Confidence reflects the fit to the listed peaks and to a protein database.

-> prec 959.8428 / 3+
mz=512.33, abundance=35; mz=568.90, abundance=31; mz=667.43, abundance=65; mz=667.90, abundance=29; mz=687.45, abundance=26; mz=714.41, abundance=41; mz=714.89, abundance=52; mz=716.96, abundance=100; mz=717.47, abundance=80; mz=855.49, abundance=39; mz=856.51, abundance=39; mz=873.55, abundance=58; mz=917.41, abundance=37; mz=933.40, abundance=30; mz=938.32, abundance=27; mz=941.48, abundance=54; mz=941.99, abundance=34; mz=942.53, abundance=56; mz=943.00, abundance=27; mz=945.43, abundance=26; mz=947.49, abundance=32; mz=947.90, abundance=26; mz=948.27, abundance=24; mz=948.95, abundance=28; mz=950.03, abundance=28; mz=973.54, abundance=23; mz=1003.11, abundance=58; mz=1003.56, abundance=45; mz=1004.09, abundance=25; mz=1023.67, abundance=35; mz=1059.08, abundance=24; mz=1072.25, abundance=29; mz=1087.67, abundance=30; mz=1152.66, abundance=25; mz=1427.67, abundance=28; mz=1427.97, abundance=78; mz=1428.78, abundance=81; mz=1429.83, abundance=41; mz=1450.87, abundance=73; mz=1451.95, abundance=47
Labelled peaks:
mz,ion
687.45,y6
873.55,y8 +SV
1427.97,y13
714.41,y13++
1023.67,b7
1450.87,b11
1003.11,b16++
1152.66,b19++ +SVL
1428.78,y13 iso1
1451.95,b11 iso1
Top hit: (itraq8)-TATFVQALQSVPETQVSVLDNGLR
Posterior probability: 60%
Close rivals: something else (confidence 40%)

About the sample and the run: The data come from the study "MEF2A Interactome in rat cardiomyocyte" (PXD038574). The sample was sourced from Rattus norvegicus. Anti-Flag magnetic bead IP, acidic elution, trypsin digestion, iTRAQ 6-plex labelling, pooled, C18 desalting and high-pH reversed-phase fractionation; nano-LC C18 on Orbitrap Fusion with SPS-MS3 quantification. Recorded for this sample: strain: Sprague Dawley; material: primary neonatal cardiomyocytes; treatment: anti-Flag immunoprecipitation; medium: DMEM/F12 with 10% fetal bovine serum; mixed conditions: 3 Flag-MEF2A transfected and 3 non-transfected control IPs. Protease: trypsin. Spectra were recorded on Orbitrap Fusion using CID fragmentation. The fragment scans are low resolution (about ±0.5 m/z).